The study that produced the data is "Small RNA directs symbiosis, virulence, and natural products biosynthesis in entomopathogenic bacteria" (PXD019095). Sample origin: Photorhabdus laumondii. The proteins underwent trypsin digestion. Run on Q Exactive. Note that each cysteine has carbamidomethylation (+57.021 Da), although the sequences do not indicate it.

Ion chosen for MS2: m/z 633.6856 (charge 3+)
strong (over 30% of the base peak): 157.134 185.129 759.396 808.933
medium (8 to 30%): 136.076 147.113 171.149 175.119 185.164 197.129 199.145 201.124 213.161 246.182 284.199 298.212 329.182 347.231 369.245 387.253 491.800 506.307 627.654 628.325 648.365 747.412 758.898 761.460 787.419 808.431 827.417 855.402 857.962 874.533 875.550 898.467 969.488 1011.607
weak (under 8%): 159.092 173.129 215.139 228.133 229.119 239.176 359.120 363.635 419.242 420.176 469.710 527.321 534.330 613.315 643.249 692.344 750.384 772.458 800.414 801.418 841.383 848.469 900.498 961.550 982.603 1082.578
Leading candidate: ALVVDENFHLLGMITVK (99%)
Chemical formula: C87H143N21O24S | Mass error: +0.7 ppm | Intensity explained: 67% | Backbone bonds with an ion: 9 of 16 | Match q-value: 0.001
Peak labels: y1 (147.113), a2 (157.134), internal-VV-CO (171.149), internal-TV-CO (173.129), b2 (185.129), internal-LV-CO (185.164), internal-IT-H2O (197.129), internal-VV (199.145), internal-TV (201.124), internal-LV (213.161), internal-IT (215.139), y2 (246.182), b3 (284.199), y3 (347.231), internal-DEN (359.120), y9²⁺ (506.307), y13-NH3²⁺ (750.384), y13²⁺ (758.898), y13²⁺ M+1 (759.396), y7 (761.460), y14²⁺ (808.431), y14²⁺ M+1 (808.933), y15²⁺ (857.962), y8 (874.533), y8 M+1 (875.550), y9 (1011.607)